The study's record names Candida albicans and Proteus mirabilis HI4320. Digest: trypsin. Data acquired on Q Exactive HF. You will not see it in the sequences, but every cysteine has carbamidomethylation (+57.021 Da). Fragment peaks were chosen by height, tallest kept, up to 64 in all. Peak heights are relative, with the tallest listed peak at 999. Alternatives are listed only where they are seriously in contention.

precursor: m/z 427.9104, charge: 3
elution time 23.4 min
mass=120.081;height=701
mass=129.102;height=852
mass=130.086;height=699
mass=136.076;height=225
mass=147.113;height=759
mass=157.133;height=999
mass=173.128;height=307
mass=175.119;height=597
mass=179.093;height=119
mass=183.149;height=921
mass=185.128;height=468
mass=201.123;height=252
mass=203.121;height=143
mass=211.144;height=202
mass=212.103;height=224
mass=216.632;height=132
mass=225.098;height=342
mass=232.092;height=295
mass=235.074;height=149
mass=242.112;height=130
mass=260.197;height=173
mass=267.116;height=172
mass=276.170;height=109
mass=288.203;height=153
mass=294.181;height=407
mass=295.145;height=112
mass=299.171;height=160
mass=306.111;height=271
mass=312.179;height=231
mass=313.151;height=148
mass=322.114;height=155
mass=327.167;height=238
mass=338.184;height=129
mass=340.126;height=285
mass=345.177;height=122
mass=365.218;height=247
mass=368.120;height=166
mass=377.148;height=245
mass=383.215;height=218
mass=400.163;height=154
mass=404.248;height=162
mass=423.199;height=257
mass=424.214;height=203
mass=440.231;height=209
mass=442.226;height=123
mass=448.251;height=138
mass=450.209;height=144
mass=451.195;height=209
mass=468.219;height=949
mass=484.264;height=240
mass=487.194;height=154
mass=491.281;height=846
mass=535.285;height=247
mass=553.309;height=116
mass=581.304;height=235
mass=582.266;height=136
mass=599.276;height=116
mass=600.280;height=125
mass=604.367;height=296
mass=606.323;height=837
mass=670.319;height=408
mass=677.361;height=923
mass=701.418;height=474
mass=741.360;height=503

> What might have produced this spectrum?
{"KDSHLPISGSIK": "confident, 99%"}

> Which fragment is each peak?
b4 (468.219), y1-H2O (129.102), y5 (491.281), y1 (147.113), y1-NH3 (130.086), y7 (701.418), y6 (604.367), int SGS (232.092), int DSH (340.126), b5 (581.304), b4-NH3 (451.195), y2 (260.197), y4 (404.248), int DSH-H2O (322.114), b3-H2O (313.151), b4-H2O (450.209), int SHL (338.184), int PISGS (442.226), int ISGS (345.177), a5 (553.309)

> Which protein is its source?
D-serine dehydratase (dsdA, B4EUC4, Proteus mirabilis), residues 109 to 120.

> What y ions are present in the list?
y1, y2, y4, y5, y6 and y7.

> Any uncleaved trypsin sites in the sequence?
1 found, after K1.

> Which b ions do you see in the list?
b4 and b5.